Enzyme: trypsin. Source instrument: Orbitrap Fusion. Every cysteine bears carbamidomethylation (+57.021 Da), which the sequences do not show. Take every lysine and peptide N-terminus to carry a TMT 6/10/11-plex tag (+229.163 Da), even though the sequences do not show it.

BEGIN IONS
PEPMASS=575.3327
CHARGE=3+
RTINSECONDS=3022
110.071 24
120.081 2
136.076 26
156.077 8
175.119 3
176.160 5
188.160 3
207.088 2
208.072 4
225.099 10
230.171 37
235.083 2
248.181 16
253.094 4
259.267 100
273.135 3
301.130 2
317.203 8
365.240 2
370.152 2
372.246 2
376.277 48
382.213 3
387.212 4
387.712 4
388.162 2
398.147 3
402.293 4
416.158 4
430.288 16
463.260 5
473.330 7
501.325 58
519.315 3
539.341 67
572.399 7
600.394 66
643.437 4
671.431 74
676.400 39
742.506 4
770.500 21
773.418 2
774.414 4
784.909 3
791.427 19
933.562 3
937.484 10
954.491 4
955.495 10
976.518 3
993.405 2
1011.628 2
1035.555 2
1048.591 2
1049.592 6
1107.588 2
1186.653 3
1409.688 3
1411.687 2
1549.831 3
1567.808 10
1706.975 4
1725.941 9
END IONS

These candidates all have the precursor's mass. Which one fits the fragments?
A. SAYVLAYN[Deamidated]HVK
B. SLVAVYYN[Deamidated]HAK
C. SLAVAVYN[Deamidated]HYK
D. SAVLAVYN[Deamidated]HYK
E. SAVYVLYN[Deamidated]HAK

SLAVAVYN[Deamidated]HYK, choice C. Number of matched b and y ions: 2 for A, 4 for B, 13 for C, 11 for D and 2 for E.

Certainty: very high
Explained peaks: immonium H = 110.071, immonium Y = 136.076, internal N[Deamidated]H-CO = 225.099, cleaved tag = 230.171, internal N[Deamidated]H = 253.094, internal HY-CO = 273.135, internal HY = 301.130, b1 = 317.203, y1 = 376.277, a2 = 402.293, internal YN[Deamidated]H = 416.158, b2 = 430.288, a3 = 473.330, b3 = 501.325, y2 = 539.341, a4 = 572.399, b4 = 600.394, a5 = 643.437, b5 = 671.431, y3 = 676.400, a6 = 742.506, b6 = 770.500, y4-H2O = 773.418, y4 = 791.427, b7 = 933.562, y5 = 954.491, b8 = 1048.591